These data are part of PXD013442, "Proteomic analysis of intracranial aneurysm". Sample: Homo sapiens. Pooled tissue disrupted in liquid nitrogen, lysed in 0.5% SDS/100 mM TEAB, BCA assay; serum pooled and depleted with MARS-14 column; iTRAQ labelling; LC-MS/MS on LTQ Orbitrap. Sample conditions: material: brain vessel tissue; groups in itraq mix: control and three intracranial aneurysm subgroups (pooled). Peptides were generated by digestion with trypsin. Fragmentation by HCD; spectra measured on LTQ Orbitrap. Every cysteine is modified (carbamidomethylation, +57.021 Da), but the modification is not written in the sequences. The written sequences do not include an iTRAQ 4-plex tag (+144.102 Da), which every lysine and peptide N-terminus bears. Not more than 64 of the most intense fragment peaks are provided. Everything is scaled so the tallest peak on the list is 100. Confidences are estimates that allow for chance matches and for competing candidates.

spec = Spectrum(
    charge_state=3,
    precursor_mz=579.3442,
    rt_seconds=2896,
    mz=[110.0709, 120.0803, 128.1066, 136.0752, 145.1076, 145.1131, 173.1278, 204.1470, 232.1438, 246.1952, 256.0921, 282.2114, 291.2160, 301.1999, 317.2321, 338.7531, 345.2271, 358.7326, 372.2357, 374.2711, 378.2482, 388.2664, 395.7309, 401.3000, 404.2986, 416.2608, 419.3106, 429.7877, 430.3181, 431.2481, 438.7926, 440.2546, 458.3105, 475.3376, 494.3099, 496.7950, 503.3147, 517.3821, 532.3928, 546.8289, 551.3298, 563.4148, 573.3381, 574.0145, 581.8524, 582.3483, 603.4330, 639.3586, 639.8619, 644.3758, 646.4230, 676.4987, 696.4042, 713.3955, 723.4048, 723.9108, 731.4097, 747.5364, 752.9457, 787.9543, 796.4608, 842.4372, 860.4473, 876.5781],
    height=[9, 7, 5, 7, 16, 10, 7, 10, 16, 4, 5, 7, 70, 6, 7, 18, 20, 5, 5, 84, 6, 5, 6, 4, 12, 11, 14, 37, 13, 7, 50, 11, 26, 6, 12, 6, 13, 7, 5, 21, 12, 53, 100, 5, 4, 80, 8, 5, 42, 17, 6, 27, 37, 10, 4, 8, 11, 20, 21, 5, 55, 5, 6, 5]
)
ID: SLLDASEEAIKK, probability 99%
Modifications: only the fixed ones
Molecular formula: C68[13C]9H134N17[15N]3O24
Calculated monoisotopic mass: 1735.0093 Da
Precursor error: +0.9 ppm
Intensity explained: 74%
Backbone bonds with an ion: 11 of 11
Observed mass: 1735.011 Da
Residues the ladder does not order: none
Peak labels: 291.2160: y(1), 563.4148: y(2), 282.2114: y(2)^2+, 676.4987: y(3), 338.7531: y(3)^2+, 747.5364: y(4), 374.2711: y(4)^2+, 876.5781: y(5), 438.7926: y(5)^2+, 503.3147: y(6)^2+, 546.8289: y(7)^2+, 582.3483: y(8)^2+, 639.8619: y(9)^2+, 696.4042: y(10)^2+, 752.9457: y(11)^2+, 232.1438: b(1), 345.2271: b(2), 458.3105: b(3), 573.3381: b(4), 644.3758: b(5), 731.4097: b(6), 860.4473: b(7), 723.4048: b(11)^2+, 429.7877: y(5)-H2O^2+, 494.3099: y(6)-H2O^2+, 713.3955: b(6)-H2O, 842.4372: b(7)-H2O, 204.1470: a(1), 317.2321: a(2), 430.3181: a(3)